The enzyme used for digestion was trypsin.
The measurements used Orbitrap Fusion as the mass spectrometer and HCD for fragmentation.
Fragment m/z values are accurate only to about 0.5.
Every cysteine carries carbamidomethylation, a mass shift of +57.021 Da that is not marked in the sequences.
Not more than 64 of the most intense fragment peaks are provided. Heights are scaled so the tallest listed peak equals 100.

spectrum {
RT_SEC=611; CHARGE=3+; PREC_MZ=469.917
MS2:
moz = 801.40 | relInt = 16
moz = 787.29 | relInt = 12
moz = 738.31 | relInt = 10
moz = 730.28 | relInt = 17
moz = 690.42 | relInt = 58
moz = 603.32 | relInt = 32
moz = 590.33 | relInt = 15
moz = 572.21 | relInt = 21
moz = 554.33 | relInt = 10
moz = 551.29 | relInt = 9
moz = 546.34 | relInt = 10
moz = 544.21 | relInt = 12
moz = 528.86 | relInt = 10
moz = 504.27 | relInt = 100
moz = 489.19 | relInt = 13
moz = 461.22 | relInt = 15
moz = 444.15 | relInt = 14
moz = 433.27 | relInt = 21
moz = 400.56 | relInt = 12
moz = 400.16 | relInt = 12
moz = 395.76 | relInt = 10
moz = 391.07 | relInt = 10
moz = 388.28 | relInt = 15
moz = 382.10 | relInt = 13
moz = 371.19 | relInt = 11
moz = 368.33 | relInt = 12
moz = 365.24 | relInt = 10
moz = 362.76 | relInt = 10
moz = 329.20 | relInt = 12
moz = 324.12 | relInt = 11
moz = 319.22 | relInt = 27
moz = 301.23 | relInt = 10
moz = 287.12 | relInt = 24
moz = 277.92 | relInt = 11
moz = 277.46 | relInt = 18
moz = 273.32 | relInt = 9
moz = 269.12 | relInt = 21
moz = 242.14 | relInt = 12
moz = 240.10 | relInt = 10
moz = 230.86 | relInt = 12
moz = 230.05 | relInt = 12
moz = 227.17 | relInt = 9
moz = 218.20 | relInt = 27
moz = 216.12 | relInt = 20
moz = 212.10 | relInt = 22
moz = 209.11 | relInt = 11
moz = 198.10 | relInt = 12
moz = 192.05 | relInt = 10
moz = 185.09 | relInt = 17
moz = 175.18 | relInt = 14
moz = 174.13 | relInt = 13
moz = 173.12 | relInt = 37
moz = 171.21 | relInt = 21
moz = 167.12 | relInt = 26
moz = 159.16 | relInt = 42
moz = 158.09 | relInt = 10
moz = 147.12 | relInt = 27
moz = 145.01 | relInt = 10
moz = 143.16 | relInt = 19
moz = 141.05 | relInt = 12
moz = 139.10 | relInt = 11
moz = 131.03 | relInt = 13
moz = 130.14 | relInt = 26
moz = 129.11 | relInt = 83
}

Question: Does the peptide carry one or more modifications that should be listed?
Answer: None.

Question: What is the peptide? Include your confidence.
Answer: KTSATTQSVANTAK
Estimated probability: 99%
Alternatives: none in contention

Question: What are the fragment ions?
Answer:
| m/z | ion |
|---|---|
| 147.12 | y1 |
| 218.20 | y2 |
| 319.22 | y3 |
| 433.27 | y4 |
| 504.27 | y5 |
| 603.32 | y6 |
| 690.42 | y7 |
| 546.34 | y11 2+ |
| 159.16 | b3 2+ |
| 388.28 | b4 |
| 489.19 | b5 |
| 590.33 | b6 |
| 129.11 | y1-H2O |
| 301.23 | y3-H2O |
| 371.19 | b4-NH3 |

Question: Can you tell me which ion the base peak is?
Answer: The ion observed at m/z 504.27 is y5. It represents the last 5 residues (ANTAK), charge 1+.